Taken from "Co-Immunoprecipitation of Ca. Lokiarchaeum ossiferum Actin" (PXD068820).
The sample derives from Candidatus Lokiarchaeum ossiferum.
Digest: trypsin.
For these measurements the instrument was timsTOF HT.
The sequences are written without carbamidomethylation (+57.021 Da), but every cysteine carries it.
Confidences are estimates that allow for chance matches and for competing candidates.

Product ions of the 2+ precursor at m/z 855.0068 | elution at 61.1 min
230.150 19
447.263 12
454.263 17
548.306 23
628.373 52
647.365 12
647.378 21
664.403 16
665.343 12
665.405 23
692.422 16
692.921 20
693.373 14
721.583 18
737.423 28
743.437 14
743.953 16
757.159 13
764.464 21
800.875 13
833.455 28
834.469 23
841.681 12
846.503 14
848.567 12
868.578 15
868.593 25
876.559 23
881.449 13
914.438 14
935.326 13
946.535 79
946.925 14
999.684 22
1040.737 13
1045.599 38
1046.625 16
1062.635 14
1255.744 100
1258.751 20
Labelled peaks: 230.150 is int. TK, 447.263 is y5, 454.263 is b4, 548.306 is y6, 628.373 is y12 2+, 647.378 is y7, 664.403 is b6, 692.422 is y13 2+, 692.921 is y13 2+ iso1, 737.423 is b14-H2O 2+, 833.455 is y8, 846.503 is precursor-NH3 2+, 848.567 is a8, 876.559 is b8, 946.535 is y9, 1045.599 is y10, 1062.635 is b9, 1255.744 is y12
ID: (-17.03)-QITKPLVIWVTGTAAK
Estimated confidence: very high, 99%
Modified residues: cyclisation to pyroglutamate on the N-terminus
Molecular formula: C81H133N19O21
Calculated monoisotopic mass: 1707.9923 Da
Error: +3.9 ppm
Intensity explained: 60%
Bond coverage: 8 of 15
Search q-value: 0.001
Source protein: ATP citrate synthase (NEF87_000072, A0ABY6HJT3)
Protein positions: 251-266
Species: Candidatus Lokiarchaeum
Observed mass: 1707.999 Da